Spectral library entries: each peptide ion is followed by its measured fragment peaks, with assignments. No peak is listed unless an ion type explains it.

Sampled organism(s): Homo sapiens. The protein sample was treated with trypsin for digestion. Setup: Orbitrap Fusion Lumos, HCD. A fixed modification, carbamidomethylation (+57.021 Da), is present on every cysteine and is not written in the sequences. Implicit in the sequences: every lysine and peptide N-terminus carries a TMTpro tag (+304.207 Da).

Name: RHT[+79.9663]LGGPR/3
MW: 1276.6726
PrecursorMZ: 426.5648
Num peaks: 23
110.071 100 immonium H
112.087 32 immonium R-NH3
157.109 9 y1-H2O
158.092 25 y1-NH3
175.119 57 y1
231.162 26 b1^2
255.145 72 y2-NH3
272.172 11 y2
291.178 19 b2-NH3^2
305.215 33 tag ion
312.167 35 y3-NH3
329.193 19 y3
341.210 42 b3-H3PO4^2
360.201 48 y7-H3PO4^2
369.188 33 y4-NH3
386.215 78 y4
393.906 31 parent-H3PO4^3
454.773 33 b6-H3PO4^2
461.316 21 b1
482.272 11 y5-NH3
499.299 79 y5
582.336 71 y6-H3PO4
719.395 83 y7-H3PO4
Estimated confidence: very strong, 99%

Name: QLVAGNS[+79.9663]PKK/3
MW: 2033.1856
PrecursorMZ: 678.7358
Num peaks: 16
305.214 94 tag ion
405.278 15 a1
433.273 100 b1
451.320 84 y1
490.841 77 y3^2
518.361 16 a2
546.357 84 b2
617.430 14 a3
645.425 84 b3
646.077 23 parent-H3PO4^3
716.462 42 b4
773.484 23 b5
887.527 29 b6
956.547 46 b7-H3PO4
980.673 30 y3
1291.798 11 y7-H3PO4
Estimated confidence: very strong, 98%

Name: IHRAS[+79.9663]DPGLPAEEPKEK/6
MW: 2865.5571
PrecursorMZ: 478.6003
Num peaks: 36
141.102 29 int. PA-CO
169.097 37 int. PA
201.087 6 int. AE
241.082 14 int. EE-H2O
259.093 8 int. EE
281.680 7 y2-H2O^2
298.140 35 int. PAE
305.215 67 tag ion
355.512 8 b6^3
356.233 7 b3^2
370.578 13 y4^3
391.752 6 b4^2
406.870 8 b8^3
418.299 9 b1
426.262 21 b5-H3PO4^2
427.183 7 int. PAEE
451.320 57 y1
483.776 86 b6-H3PO4^2
506.836 35 y3^2
530.362 11 int. PK
532.764 71 b6^2
555.362 100 b2
560.813 56 b8-H3PO4^2
562.352 18 y2-H2O
580.363 41 y2
609.801 87 b8^2
610.878 6 y5-H2O^2
611.380 7 y5-H2O^2 iso1
617.355 37 b9-H3PO4^2
617.856 44 b9-H3PO4^2 iso1
659.405 6 int. EPK
666.343 71 b9^2
666.845 76 b9^2 iso1
701.400 6 b11-H3PO4^2
701.901 9 b11-H3PO4^2 iso1
966.543 8 b6-H3PO4
Estimated confidence: very strong, 99%

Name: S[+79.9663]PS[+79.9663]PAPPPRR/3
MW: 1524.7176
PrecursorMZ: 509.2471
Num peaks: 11
112.087 15 immonium R-NH3
175.119 100 y1
263.166 48 y4^2
303.179 18 y5-NH3^2
305.214 64 tag ion
311.693 67 y5^2
428.273 27 y3
525.325 37 y4
605.351 20 y5-NH3
622.378 60 y5
638.286 41 b3-H3PO4
Estimated confidence: very strong, 99%

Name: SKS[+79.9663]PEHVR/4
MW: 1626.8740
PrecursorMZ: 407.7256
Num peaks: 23
110.071 58 immonium H
112.087 8 immonium R-NH3
158.092 12 y1-NH3
175.119 82 y1
206.127 22 y3^2
209.140 14 int. HV-CO
237.135 16 int. HV
249.098 27 int. EH-H2O
257.161 9 y2-NH3
267.109 12 int. EH
274.187 42 y2
305.214 100 tag ion
353.685 4 y6-H3PO4^2
364.251 11 a1
392.246 33 b1
394.220 15 y3-NH3
411.246 61 y3
412.778 6 b2^2
447.289 12 b3-H3PO4^2
522.278 19 y4-H2O
540.289 22 y4
637.341 13 y5
706.361 7 y6-H3PO4
Estimated confidence: very strong, 99%

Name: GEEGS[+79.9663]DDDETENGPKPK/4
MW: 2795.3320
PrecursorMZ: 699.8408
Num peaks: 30
203.103 5 int. ET-CO
213.087 9 int. ET-H2O
231.098 7 int. ET
245.077 5 int. DE
274.690 20 y2^2
305.214 41 tag ion
362.236 19 b1
451.320 35 y1
463.284 7 a2
490.841 5 y3^2
491.279 41 b2
530.362 10 y2-H2O
539.368 33 y4^2
548.373 100 y2
567.878 29 y5^2
587.384 9 int. GPK
592.326 8 a3
602.311 5 b3-H2O
616.386 6 y6-NH3^2
620.321 47 b3
624.900 20 y6^2
677.342 6 b4
680.909 7 y7-NH3^2
689.421 8 y7^2
739.944 9 y8^2
746.365 7 b5-H3PO4
861.390 11 b6-H3PO4
976.418 20 b7-H3PO4
1091.444 24 b8-H3PO4
1220.487 10 b9-H3PO4
Estimated confidence: very strong, 99%